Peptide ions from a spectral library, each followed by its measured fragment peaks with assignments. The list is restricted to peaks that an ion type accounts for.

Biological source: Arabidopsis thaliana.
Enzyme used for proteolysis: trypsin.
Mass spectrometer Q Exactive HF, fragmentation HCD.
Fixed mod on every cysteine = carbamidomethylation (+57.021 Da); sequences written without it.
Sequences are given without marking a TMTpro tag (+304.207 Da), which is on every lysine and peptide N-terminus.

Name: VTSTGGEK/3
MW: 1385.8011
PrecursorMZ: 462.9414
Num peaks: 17
102.056 25 imm. E
226.164 5 y1^2+
281.680 13 y2-H2O^2+
305.214 82 whole tag
376.288 17 a1
404.283 64 b1
451.320 100 y1
487.320 11 b2-H2O
505.331 30 b2
562.354 8 y2-H2O
564.370 4 a3
580.363 11 y2
592.363 13 b3
637.383 10 y3
693.409 4 b4
694.406 8 y4
807.457 4 b6
Chance of being right: 99%

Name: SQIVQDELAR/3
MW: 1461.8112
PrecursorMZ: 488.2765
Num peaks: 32
101.071 14 imm. Q
102.055 15 imm. E
112.087 6 imm. R-NH3
157.133 3 LA-CO internal
158.092 10 y1-NH3
175.119 42 y1
185.128 2 LA internal
227.066 4 DE-H2O internal
228.134 3 VQ internal
229.129 10 y2-NH3
244.094 5 QD internal
245.077 4 DE internal
246.156 8 y2
305.213 14 whole tag
342.213 3 y3-NH3
355.125 4 QDE-H2O internal
357.182 4 y6-H2O^2+
359.240 12 y3
373.134 7 QDE internal
392.245 24 b1
470.271 5 y4-H2O
492.309 13 a2
502.294 14 b2-H2O
520.304 100 b2
603.308 25 y5
605.395 14 a3
633.387 39 b3
713.356 8 y6-H2O
714.342 13 y6-NH3
731.366 35 y6
732.458 4 b4
830.434 17 y7
Chance of being right: 99%

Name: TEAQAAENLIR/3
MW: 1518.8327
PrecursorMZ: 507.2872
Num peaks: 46
101.072 28 imm. Q
102.056 20 imm. E
112.087 3 imm. R-NH3
115.087 6 AA-CO internal
143.082 5 AA internal
158.093 7 y1-NH3
172.108 2 AQ-CO internal
173.093 5 EA-CO internal
175.119 37 y1
183.077 4 EA-H2O internal
200.103 9 AQ internal
200.140 4 NL-CO internal
201.087 8 EA internal
226.083 4 EN-H2O internal
228.135 5 NL internal
244.093 7 EN internal
271.177 8 y2-NH3
288.204 11 y2
305.215 11 whole tag
315.130 10 AEN internal
339.167 3 ENL-H2O internal
357.178 4 ENL internal
378.267 3 a1
384.260 2 y3-NH3
386.168 2 AAEN internal
401.288 8 y3
406.263 26 b1
428.213 4 AENL internal
448.751 3 y8-H2O^2+
498.306 6 y4-NH3
515.331 29 y4
517.295 7 b2-H2O
535.306 100 b2
578.348 9 a3
588.331 6 b3-H2O
606.343 52 b3
626.361 6 y5-H2O
627.352 3 y5-NH3
644.374 30 y5
706.410 4 a4
715.411 40 y6
734.400 17 b4
786.448 43 y7
805.447 3 b5
897.479 9 y8-NH3
914.516 3 y8
Chance of being right: 99%

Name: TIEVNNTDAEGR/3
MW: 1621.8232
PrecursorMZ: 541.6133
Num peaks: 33
102.055 34 imm. E
112.087 9 imm. R-NH3
157.109 4 y1-H2O
158.093 19 y1-NH3
159.077 4 DA-CO internal
175.119 55 y1
187.071 4 DA internal
214.119 6 VN internal
215.114 9 y2-NH3
216.098 4 NT internal
229.093 6 NN internal
232.141 43 y2
305.214 23 whole tag
361.183 12 y3
378.268 6 a1
406.262 68 b1
432.220 53 y4
491.352 9 a2
501.336 11 b2-H2O
519.346 53 b2
530.221 3 y5-NH3
547.247 37 y5
620.396 13 a3
630.285 4 y6-H2O
648.297 22 y6
648.389 100 b3
719.463 5 a4
745.311 9 y7-NH3
747.457 17 b4
762.337 17 y7
859.354 13 y8-NH3
861.499 7 b5
876.380 14 y8
Chance of being right: 99%